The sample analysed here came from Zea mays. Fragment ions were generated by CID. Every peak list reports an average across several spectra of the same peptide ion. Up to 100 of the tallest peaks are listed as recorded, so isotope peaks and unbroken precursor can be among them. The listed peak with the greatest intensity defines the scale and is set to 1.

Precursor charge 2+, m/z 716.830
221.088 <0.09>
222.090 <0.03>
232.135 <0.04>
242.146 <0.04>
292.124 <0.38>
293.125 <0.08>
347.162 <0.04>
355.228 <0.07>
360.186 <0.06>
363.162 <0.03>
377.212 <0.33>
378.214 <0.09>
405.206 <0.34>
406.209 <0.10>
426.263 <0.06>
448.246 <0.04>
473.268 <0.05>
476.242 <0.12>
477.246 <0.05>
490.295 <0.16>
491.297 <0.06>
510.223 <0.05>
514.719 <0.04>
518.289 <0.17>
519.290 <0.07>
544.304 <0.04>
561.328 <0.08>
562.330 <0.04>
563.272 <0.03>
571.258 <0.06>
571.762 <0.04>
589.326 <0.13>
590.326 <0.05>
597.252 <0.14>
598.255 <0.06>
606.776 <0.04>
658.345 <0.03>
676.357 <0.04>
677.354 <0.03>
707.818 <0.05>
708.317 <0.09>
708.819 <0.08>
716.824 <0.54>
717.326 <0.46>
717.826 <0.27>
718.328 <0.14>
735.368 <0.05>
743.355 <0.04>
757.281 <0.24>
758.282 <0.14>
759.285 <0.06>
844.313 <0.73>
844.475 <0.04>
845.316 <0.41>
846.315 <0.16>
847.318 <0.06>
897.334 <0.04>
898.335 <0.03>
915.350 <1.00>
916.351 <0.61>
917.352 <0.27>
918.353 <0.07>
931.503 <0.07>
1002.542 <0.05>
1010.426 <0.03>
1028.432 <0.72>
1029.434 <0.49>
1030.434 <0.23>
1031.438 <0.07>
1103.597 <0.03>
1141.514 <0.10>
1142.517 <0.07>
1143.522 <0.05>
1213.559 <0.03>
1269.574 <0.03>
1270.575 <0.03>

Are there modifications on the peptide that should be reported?
Yes, specifically carbamidomethylation on C8.

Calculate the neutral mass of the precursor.
Computed: 1431.645 Da. Method: (m/z − 1.00728) × 2.

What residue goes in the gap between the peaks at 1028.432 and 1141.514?
Gap of 113.082 observed, consistent with residue mass 113.084 for leucine or isoleucine (L/I).

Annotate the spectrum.
  232.135 y2 +GR
  347.162 y3 +D
  510.223 y4 +Y
  597.252 y5 +S
  757.281 y6 +C[Carbamidomethyl]
  844.313 y7 +S
  915.350 y8 +A
  1028.432 y9 +L
  514.719 y9++
  1141.514 y10 +I
  571.258 y10++
  606.776 y11++ +A
  1269.574 y12 +G
  221.088 b2 +YG
  292.124 b3 +A
  405.206 b4 +I
  518.289 b5 +L
  589.326 b6 +A
  676.357 b7 +S
  897.334 y8-H2O
  1010.426 y9-H2O
  658.345 b7-H2O
  377.212 a4
  490.295 a5
  561.328 a6
  707.818 p-H2O++
  716.824 p++
  242.146 int(GAI)
  355.228 int(GAIL)
  222.090 b2 M+1
  293.125 b3 M+1
  378.214 a4 M+1
  406.209 b4 M+1
  491.297 a5 M+1
  519.290 b5 M+1
  562.330 a6 M+1
  571.762 y10++ M+1
  590.326 b6 M+1
  598.255 y5 M+1
  677.354 b7 M+1
  708.317 p-H2O++ M+1
  708.819 p-H2O++ M+2
  717.326 p++ M+1
  717.826 p++ M+2
  718.328 p++ M+3
  758.282 y6 M+1
  759.285 y6 M+2
  845.316 y7 M+1
  846.315 y7 M+2
  847.318 y7 M+3
  898.335 y8-H2O M+1
  916.351 y8 M+1
  917.352 y8 M+2
  918.353 y8 M+3
  1029.434 y9 M+1
  1030.434 y9 M+2
  1031.438 y9 M+3
  1142.517 y10 M+1
  1143.522 y10 M+2
  1270.575 y12 M+1

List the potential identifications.
#1 YGAILASC[Carbamidomethyl]SYDGR | 99%

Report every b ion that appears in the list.
b2, b3, b4, b5, b6 and b7.

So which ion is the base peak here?
Ion: y8. m/z: 915.350. Corresponds to the last 8 residues (ASCSYDGR), charge 1+.

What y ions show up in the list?
y2, y3, y4, y5, y6, y7, y8, y9, y10, y11 and y12.